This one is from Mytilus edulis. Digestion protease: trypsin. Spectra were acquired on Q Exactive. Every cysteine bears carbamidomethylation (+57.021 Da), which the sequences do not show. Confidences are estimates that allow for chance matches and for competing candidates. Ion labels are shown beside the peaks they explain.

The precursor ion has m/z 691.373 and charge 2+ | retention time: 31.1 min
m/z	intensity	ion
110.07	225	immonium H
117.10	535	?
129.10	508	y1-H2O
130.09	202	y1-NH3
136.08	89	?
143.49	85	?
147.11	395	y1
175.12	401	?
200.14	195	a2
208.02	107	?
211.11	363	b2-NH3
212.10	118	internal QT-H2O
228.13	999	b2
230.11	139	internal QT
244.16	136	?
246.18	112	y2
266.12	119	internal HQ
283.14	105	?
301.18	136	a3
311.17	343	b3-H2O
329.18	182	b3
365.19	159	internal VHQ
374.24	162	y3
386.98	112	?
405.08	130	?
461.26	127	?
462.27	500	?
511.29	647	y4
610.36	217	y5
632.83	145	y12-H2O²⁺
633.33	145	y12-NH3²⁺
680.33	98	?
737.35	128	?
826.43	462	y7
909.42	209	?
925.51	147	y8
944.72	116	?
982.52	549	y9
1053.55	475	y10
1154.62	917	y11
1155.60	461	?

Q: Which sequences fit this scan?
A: VQTAGVTDVHQVK [0.99]